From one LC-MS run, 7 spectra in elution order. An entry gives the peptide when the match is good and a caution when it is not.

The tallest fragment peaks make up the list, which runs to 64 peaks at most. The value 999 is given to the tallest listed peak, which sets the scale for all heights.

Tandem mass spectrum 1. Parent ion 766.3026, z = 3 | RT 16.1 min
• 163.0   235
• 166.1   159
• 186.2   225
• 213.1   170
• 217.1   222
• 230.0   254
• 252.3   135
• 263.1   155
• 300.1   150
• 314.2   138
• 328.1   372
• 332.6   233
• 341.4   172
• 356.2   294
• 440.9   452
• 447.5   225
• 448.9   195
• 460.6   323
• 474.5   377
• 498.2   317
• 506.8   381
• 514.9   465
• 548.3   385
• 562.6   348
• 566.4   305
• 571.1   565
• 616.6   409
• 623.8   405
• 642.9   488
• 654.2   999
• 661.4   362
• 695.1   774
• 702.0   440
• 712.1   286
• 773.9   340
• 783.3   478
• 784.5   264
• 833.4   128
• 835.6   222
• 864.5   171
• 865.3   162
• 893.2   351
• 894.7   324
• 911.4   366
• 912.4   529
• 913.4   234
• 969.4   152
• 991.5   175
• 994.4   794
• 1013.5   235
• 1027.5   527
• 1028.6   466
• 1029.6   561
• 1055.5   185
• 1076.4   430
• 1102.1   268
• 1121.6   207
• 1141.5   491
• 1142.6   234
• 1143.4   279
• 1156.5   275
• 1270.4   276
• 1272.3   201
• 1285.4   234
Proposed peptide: [Acetyl]-HQEEESETEEDEEDTPGHK
Probability correct: 60%
Labelled peaks: 654.2 y6 | 994.4 b8-18 | 695.1 b5 | 571.1 b9(2+) | 912.4 y8 | 1027.5 y9 | 1141.5 b9 | 783.3 y7 | 1076.4 b18(2+) | 506.8 b8(2+) | 911.4 b7 | 566.4 b4 | 1270.4 b10 | 1156.5 y10 | 784.5 y7 isotope | 913.4 y8 isotope | 1142.6 b9 isotope | 1285.4 y11 | 341.4 y3

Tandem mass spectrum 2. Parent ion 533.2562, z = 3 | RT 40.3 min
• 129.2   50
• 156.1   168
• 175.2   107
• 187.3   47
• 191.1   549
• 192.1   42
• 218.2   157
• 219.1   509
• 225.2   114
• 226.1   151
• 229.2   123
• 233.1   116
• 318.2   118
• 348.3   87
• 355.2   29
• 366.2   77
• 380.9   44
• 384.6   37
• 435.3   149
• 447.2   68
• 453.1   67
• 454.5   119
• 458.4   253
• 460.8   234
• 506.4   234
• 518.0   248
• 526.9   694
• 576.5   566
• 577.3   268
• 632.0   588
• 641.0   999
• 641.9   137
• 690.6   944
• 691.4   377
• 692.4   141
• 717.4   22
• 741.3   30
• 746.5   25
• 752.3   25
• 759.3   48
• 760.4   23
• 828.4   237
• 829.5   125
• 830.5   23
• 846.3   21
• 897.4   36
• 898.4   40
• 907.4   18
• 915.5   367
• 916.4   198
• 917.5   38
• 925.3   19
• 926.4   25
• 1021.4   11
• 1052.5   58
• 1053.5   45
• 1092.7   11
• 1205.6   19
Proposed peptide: none found

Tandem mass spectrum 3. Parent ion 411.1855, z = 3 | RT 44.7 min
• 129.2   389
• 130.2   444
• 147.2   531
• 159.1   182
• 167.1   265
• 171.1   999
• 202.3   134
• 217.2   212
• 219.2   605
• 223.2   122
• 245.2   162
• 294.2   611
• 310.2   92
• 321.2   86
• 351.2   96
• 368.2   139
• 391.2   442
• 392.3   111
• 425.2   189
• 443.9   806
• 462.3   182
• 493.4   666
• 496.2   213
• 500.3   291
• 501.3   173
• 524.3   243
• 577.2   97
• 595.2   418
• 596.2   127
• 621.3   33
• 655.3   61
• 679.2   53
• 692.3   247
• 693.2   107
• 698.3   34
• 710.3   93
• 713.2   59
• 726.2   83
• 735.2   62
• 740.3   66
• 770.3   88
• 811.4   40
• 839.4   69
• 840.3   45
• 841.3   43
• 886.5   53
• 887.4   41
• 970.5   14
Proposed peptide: DMVH[Carbamidomethyl]DDAPFK
Probability correct: 70%
Labelled peaks: 443.9 y7(2+) | 493.4 y8(2+) | 294.2 y2 | 219.2 a2 | 147.2 y1 | 391.2 y3 | 129.2 y1-18 | 692.3 y6 | 462.3 y4 | 392.3 y3 isotope | 693.2 y6 isotope | 577.2 y5 | 770.3 b6 | 655.3 b5 | 886.5 y7

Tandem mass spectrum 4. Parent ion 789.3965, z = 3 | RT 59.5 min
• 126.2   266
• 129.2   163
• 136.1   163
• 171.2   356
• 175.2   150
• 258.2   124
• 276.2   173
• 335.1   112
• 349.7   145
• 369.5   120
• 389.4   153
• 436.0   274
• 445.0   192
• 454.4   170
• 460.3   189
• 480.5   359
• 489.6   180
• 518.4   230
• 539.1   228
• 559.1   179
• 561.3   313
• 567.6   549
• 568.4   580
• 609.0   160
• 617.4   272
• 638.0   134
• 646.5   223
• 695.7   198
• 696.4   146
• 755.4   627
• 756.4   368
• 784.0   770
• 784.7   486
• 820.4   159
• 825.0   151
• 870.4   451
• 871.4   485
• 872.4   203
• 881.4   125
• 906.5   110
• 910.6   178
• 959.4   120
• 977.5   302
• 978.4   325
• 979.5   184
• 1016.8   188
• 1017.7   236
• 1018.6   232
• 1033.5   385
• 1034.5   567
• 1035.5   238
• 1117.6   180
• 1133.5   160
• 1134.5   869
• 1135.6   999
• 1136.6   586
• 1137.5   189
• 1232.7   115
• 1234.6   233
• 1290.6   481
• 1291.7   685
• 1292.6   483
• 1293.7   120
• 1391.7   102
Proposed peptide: GNP[Oxidation]PTAPSPAAGVVM[Oxidation]NLNASGGNIK
Probability correct: 10%
Close rivals: GNPP[Oxidation]TAPSPAAGVVM[Oxidation]NLNASGGNIK (confidence 10%); GNPPTAP[Oxidation]SPAAGVVM[Oxidation]NLNASGGNIK (confidence 10%); GNPPTAPSP[Oxidation]AAGVVM[Oxidation]NLNASGGNIK (confidence 10%)
Labelled peaks under the best match: 1134.5 y11 | 1034.5 b12 | 567.6 b13(2+) | 977.5 b11 | 1035.5 b12 isotope | 646.5 y7 | 695.7 y14(2+) | 1117.6 y11-17 | 129.2 y1-18 | 1133.5 b13 | 959.4 b11-18 or b21-18(2+) | 1232.7 b14 | 906.5 b10

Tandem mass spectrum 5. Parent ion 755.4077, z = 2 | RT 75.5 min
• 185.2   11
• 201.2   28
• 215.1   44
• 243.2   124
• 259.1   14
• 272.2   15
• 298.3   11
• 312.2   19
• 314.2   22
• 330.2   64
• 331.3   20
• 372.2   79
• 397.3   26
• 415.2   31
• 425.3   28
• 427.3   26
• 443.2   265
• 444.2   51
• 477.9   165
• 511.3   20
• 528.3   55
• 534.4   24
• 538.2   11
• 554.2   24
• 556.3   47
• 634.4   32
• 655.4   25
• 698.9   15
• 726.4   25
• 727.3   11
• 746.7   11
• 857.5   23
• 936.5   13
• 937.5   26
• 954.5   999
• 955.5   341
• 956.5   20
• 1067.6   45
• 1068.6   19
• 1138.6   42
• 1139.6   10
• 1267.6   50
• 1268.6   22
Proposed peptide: IEEAIPMATGPKPR
Probability correct: 99%
Precursor mass error: -0.8 ppm
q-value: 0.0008
Residues whose order the peaks leave open: I1-E2, G10-K12, P13-R14
Labelled peaks: 954.5 y9 | 955.5 y9 isotope | 443.2 b4 | 477.9 y9(2+) | 243.2 b2 | 372.2 b3 | 528.3 a5 | 444.2 b4 isotope | 1267.6 y12 | 556.3 b5 | 1067.6 y10 | 215.1 a2 | 1138.6 y11 | 634.4 y12(2+) | 415.2 a4 | 425.3 b4-18 | 937.5 y9-17 | 655.4 y6 | 726.4 y7 | 534.4 y10(2+) | 554.2 y5 | 857.5 y8 | 1268.6 y12 isotope | 956.5 b9 | 1068.6 y10 isotope | 272.2 y2 | 936.5 y9-18 | 727.3 y7 isotope | 538.2 b5-18 | 1139.6 y11 isotope

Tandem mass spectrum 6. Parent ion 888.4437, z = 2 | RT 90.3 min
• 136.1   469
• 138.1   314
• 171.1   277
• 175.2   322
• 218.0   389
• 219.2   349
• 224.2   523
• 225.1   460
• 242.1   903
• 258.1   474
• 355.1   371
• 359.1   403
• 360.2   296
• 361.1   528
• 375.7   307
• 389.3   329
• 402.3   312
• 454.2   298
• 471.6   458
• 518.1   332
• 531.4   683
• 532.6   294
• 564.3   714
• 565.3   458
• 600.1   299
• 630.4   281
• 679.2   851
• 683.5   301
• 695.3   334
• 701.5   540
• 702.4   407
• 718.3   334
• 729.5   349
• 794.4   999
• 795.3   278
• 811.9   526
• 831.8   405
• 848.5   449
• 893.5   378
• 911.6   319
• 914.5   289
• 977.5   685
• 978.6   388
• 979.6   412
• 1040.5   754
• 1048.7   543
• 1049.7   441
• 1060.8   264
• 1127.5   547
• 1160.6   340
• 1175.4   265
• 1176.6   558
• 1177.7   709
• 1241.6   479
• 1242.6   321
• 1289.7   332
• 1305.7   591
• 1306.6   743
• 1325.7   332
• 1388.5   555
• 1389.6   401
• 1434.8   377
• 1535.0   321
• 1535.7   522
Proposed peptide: [Acetyl]-AQTQEQAEFAVEALAK
Probability correct: 70%
Labelled peaks: 242.1 b2 | 977.5 y9 | 531.4 y5 | 1305.7 y12 | 1176.6 y11 | 1048.7 y10 | 701.5 y7 | 224.2 b2-18 | 848.5 y8 | 1049.7 y10 isotope | 218.0 y2 | 978.6 y9 isotope | 1535.0 y14 | 402.3 y4 | 600.1 b5 | 454.2 b4-17 | 630.4 y6

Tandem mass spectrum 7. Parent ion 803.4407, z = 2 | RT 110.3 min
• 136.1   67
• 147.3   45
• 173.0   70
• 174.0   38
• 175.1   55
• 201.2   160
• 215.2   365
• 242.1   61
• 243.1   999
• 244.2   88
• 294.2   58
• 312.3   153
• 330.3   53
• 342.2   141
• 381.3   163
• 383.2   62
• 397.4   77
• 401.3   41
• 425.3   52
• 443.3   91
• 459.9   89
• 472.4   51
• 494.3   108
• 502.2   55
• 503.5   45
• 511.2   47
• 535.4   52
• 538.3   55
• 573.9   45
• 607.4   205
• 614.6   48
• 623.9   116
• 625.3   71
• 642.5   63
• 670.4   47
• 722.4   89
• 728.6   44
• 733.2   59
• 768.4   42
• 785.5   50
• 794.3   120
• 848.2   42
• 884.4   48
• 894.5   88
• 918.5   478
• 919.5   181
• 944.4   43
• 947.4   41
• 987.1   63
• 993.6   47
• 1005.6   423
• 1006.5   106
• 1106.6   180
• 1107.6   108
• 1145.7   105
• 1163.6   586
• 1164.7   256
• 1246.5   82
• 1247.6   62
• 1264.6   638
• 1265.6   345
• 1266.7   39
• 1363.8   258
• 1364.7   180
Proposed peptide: IEVTGTSPVDLLSFK
Probability correct: 99%
Precursor mass error: +0.4 ppm
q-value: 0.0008
Taxon: Danio rerio
Residues whose order the peaks leave open: I1-E2
Labelled peaks: 243.1 b2 | 1264.6 y12 | 1163.6 y11 | 918.5 y8 | 1005.6 y9 | 215.2 a2 | 1265.6 y12 isotope | 1363.8 y13 | 1164.7 y11 isotope | 607.4 y5 | 919.5 y8 isotope | 1106.6 y10 | 1364.7 y13 isotope | 381.3 y3 | 342.2 b3 | 794.3 parent-18(2+) | 623.9 y12-18(2+) | 1107.6 y10 isotope | 494.3 y4 | 1006.5 y9 isotope | 1145.7 y11-18 | 443.3 b4 | 459.9 y8(2+) | 722.4 y6 | 294.2 y2 | 425.3 b4-18 | 785.5 b8 | 884.4 b9 | 670.4 b7-18 | 147.3 y1 | 503.5 y9(2+)

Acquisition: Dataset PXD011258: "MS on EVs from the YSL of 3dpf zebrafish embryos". Taxonomy: Danio rerio. Sample details: material: extracellular vesicles. The protease here was trypsin. For these measurements the instrument was LTQ Orbitrap and fragmentation was done by HCD. Fragments were measured at unit resolution, so match them within 0.5 m/z.